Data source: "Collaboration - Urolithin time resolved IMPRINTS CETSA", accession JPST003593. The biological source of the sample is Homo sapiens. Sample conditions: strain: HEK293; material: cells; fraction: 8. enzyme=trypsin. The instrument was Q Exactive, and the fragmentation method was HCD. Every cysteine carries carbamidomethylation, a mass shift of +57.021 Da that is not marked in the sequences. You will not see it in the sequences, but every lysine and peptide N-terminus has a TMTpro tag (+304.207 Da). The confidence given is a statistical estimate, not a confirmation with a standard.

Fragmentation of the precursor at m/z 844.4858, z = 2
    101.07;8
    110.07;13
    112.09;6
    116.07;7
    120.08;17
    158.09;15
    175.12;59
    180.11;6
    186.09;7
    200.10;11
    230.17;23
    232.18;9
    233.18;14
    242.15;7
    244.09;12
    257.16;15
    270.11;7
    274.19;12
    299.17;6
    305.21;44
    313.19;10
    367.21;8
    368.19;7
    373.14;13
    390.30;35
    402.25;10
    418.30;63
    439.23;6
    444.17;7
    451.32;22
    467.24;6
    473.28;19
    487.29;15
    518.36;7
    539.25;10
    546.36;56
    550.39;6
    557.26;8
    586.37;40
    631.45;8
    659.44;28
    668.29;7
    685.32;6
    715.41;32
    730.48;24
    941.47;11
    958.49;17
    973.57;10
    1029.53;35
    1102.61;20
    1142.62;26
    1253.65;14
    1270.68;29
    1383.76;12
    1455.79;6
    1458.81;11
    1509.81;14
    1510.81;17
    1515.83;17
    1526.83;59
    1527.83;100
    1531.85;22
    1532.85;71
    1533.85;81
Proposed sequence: LQLANEEIAQVR, near certain, 99%
PTMs: only the fixed ones
Calculated monoisotopic mass: 1686.9589 Da
Explained intensity: 54%
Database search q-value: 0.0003
Organism: Homo sapiens
Residues whose order the peaks leave open: N5-E6
Peak annotations:
    101.07;8 imm. Q
    110.07;13 n/a
    112.09;6 imm. R-NH3
    116.07;7 n/a
    120.08;17 n/a
    158.09;15 y1-NH3
    175.12;59 y1
    180.11;6 n/a
    186.09;7 int(AN)
    200.10;11 int(AQ)
    230.17;23 n/a
    232.18;9 n/a
    233.18;14 n/a
    242.15;7 int(QL)
    244.09;12 int(NE)
    257.16;15 y2-NH3
    270.11;7 n/a
    274.19;12 y2
    299.17;6 int(LAN)
    305.21;44 cleaved tag
    313.19;10 int(QLA)
    367.21;8 n/a
    368.19;7 n/a
    373.14;13 int(NEE)
    390.30;35 a1
    402.25;10 y3
    418.30;63 b1
    439.23;6 n/a
    444.17;7 int(ANEE)
    451.32;22 n/a
    467.24;6 n/a
    473.28;19 y4
    487.29;15 n/a
    518.36;7 a2
    539.25;10 n/a
    546.36;56 b2
    550.39;6 n/a
    557.26;8 n/a
    586.37;40 y5
    631.45;8 a3
    659.44;28 b3
    668.29;7 n/a
    685.32;6 n/a
    715.41;32 y6
    730.48;24 b4
    941.47;11 y8-NH3
    958.49;17 y8
    973.57;10 b6
    1029.53;35 y9
    1102.61;20 b7
    1142.62;26 y10
    1253.65;14 y11-NH3
    1270.68;29 y11
    1383.76;12 n/a
    1455.79;6 n/a
    1458.81;11 n/a
    1509.81;14 n/a
    1510.81;17 n/a
    1515.83;17 n/a
    1526.83;59 n/a
    1527.83;100 n/a
    1531.85;22 n/a
    1532.85;71 n/a
    1533.85;81 n/a